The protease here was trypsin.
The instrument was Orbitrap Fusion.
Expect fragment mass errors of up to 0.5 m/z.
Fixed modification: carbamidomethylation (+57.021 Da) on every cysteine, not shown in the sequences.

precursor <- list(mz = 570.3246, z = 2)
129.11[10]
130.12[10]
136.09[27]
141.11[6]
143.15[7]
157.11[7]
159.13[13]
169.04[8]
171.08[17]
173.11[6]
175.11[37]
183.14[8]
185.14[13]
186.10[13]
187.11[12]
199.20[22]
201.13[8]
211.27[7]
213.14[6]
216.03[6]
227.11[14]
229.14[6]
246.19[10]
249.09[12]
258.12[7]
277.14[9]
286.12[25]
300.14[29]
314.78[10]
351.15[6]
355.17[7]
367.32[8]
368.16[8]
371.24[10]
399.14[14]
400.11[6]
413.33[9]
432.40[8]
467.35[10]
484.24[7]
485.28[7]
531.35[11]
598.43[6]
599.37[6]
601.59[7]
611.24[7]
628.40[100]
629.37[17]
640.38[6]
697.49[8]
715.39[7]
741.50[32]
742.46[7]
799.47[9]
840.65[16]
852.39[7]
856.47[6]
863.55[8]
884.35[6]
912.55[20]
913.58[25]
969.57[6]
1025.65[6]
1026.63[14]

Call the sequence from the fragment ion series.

The precursor has m/z 570.3246 and charge 2+, which gives a neutral mass of 1138.635 Da.

Reading the y ions from the C-terminus, with water plus a proton (19.018) as the start:
y1 175.11: +156.09 = R
y? 531.35: +356.24 = a gap (residues unknown)
y? 628.40: +97.05 = P
y? 741.50: +113.10 = L/I
y? 840.65: +99.15 = V
y? 969.57: +128.92 = E
y? 1026.63: +57.06 = G
How far from the last y ion to MH+? 113.01 = L/I

Beginning at a proton (1.007), read the b ions from the N-terminus:
b2 171.08: +170.07 = a gap consistent with A + V, or G + L/I
b3 300.14: +129.06 = E
b4 399.14: +99.00 = V

What the steps support is LGEVLP{356.24}R; they leave the rest open. Mass does not tell L from I, so L stands for either.

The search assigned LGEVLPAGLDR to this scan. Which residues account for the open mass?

356.24: AGLD, 356.170 by calculation
Total: 1138.635 Da calculated, 1138.635 Da from the precursor.

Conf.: confident, 99%
Peak labels: {"y1": 175.11, "y5": 531.35, "y6": 628.40, "y6++": 314.78, "y7": 741.50, "y8": 840.65, "y9": 969.57, "y9++": 485.28, "y10": 1026.63, "b2": 171.08, "b3": 300.14, "b4": 399.14, "y1-H2O": 157.11, "a2": 143.15, "a4 or y7++": 371.24, "y6 isotope": 629.37, "y7 isotope": 742.46}